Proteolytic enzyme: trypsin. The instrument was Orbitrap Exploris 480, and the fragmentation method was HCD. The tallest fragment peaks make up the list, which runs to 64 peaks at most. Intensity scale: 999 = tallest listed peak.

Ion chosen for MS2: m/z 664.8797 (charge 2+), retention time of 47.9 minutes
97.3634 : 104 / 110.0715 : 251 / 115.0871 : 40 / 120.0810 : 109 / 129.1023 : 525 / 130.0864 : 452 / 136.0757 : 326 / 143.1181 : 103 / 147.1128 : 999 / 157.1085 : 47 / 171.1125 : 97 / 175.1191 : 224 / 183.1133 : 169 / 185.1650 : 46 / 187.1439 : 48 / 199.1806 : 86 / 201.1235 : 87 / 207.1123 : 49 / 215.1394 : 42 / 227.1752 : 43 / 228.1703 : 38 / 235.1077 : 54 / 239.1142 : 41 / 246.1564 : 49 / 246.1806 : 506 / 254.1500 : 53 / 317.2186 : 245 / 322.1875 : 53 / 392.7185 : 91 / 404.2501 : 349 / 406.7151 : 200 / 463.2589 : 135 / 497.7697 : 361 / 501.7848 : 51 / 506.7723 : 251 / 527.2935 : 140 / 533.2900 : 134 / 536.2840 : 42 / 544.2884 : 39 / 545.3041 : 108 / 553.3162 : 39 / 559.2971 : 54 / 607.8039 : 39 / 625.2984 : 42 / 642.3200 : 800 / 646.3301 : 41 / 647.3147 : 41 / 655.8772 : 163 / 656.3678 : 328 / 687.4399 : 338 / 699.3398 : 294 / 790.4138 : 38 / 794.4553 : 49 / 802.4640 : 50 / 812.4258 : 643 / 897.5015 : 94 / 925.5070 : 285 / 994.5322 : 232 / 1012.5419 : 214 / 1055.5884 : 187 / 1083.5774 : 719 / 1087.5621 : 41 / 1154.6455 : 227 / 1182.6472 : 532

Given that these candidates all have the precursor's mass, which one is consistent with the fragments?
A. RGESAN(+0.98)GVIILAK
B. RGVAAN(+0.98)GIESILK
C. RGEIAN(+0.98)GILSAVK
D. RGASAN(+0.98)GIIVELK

Candidate C. b and y ions that find a matching peak: 2 for A, 2 for B, 17 for C and 2 for D.

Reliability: confident
Peak labels: 129.1023 [y1-H2O], 130.0864 [y1-NH3], 143.1181 [internal GI-CO], 147.1128 [y1], 171.1125 [internal GI], 183.1133 [internal LS-H2O], 199.1806 [internal IL-CO], 201.1235 [internal LS], 227.1752 [internal IL], 228.1703 [y2-H2O], 246.1806 [y2], 317.2186 [y3], 404.2501 [y4], 406.7151 [b8^2], 463.2589 [b9^2], 497.7697 [b10-H2O^2], 506.7723 [b10^2], 527.2935 [b5], 533.2900 [b11-H2O^2], 625.2984 [b6-NH3], 642.3200 [b6], 655.8772 [prec-H2O^2], 656.3678 [prec-NH3^2], 687.4399 [y7], 699.3398 [b7], 802.4640 [y8], 812.4258 [b8], 925.5070 [b9], 994.5322 [b10-H2O], 1012.5419 [b10], 1055.5884 [a11], 1083.5774 [b11], 1154.6455 [y12-H2O], 1182.6472 [b12]